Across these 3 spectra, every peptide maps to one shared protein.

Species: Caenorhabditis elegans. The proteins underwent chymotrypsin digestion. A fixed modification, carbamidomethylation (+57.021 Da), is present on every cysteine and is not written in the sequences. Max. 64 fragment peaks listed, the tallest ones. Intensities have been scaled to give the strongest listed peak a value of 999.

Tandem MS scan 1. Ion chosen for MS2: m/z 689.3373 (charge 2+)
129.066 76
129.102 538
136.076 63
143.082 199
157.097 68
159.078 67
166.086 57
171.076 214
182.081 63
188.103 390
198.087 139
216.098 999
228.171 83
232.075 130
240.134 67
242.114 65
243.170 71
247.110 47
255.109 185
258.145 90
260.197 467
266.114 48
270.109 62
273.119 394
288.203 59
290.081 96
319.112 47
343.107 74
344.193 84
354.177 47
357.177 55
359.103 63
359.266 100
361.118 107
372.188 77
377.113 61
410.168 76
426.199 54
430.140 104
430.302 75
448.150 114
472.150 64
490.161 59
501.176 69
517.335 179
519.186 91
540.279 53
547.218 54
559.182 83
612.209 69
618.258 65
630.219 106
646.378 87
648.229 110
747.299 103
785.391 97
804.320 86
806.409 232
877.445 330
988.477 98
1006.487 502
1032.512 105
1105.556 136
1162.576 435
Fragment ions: 260.197 [y2], 359.266 [y3], 430.302 [y4], 517.335 [y5], 646.378 [y6], 806.409 [y7], 877.445 [y8], 1006.487 [y9], 1105.556 [y10], 1162.576 [y11], 216.098 [b2], 273.119 [b3], 372.188 [b4], 243.170 [y2-NH3], 988.477 [y9-H2O], 198.087 [b2-H2O], 255.109 [b3-H2O], 354.177 [b4-H2O], 188.103 [a2], 344.193 [a4], 129.102 [int(GV-CO)], 157.097 [int(GV)], 159.078 [int(TG)], 228.171 [int(VK)], 232.075 [int(AC)], 240.134 [int(TGV-H2O)], 258.145 [int(TGV)], 290.081 [int(CE)], 343.107 [int(EAC-H2O)], 357.177 [int(GVEA)], 359.103 [int(CES-H2O)], 361.118 [int(EAC)], 377.113 [int(CES)], 448.150 [int(ACES)], 490.161 [int(EACE)]
Candidates:
#1 NTGVEACESAVKL, secure

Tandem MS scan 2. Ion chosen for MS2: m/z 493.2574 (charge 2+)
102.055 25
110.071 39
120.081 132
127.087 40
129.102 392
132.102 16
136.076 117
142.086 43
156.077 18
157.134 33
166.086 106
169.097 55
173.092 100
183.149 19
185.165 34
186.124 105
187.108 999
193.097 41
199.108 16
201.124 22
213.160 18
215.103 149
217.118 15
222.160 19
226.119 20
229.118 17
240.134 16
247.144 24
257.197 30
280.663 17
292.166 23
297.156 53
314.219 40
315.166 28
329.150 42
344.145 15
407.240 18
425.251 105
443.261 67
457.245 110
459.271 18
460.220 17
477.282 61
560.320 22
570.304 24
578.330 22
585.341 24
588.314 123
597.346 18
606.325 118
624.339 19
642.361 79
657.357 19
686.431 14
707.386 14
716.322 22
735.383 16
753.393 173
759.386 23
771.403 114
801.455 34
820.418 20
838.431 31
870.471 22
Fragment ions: 166.086 [y1], 329.150 [y2], 457.245 [y3], 585.341 [y4], 642.361 [y5], 771.403 [y6], 870.471 [y7], 215.103 [b2], 344.145 [b3], 657.357 [b6], 820.418 [b7], 753.393 [y6-H2O], 187.108 [a2], 186.124 [int(GK)], 201.124 [int(VE-CO)], 229.118 [int(VE)], 257.197 [int(KK)], 292.166 [int(KY)], 297.156 [int(EGK-H2O)], 314.219 [int(GKK)], 315.166 [int(EGK)], 443.261 [int(EGKK)], 477.282 [int(GKKY)], 102.055 [imm(E)], 120.081 [imm(F)], 136.076 [imm(Y)]
Candidates:
#1 DVEGKKYF, probable

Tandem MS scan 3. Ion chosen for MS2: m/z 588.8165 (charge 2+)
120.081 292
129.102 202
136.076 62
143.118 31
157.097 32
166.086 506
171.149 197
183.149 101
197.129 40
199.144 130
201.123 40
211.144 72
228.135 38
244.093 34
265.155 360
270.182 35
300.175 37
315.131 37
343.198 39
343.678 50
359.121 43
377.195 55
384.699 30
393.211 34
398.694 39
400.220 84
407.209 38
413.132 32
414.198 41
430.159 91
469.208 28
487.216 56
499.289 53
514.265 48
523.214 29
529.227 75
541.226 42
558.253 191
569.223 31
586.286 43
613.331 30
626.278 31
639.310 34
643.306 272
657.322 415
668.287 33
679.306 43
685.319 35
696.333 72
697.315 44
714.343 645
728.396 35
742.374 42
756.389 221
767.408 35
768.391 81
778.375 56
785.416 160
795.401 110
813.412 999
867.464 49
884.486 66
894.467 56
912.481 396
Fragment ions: 166.086 [y1], 265.155 [y2], 157.097 [b2], 400.220 [b4], 514.265 [b5], 643.306 [b6], 714.343 [b7], 813.412 [b8], 407.209 [b8++], 912.481 [b9], 626.278 [b6-NH3], 696.333 [b7-H2O], 697.315 [b7-NH3], 795.401 [b8-H2O], 398.694 [b8-NH3++], 894.467 [b9-H2O], 129.102 [a2], 785.416 [a8], 884.486 [a9], 171.149 [int(VV-CO)], 199.144 [int(VV)], 244.093 [int(NE)], 270.182 [int(AVV)], 315.131 [int(NEA)], 343.198 [int(VKD)], 359.121 [int(DNE)], 414.198 [int(NEAV)], 430.159 [int(DNEA)], 487.216 [int(KDNE)], 120.081 [imm(F)]
Candidates:
#1 GVKDNEAVVVF, secure

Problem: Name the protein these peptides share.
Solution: Probable ornithine aminotransferase, mitochondrial (oatr-1, Q18040).

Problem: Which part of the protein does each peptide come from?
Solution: DVEGKKYF (53-60), NTGVEACESAVKL (121-133), GVKDNEAVVVF (143-153).

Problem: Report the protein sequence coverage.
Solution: Coverage = 32/422 residues = 8%.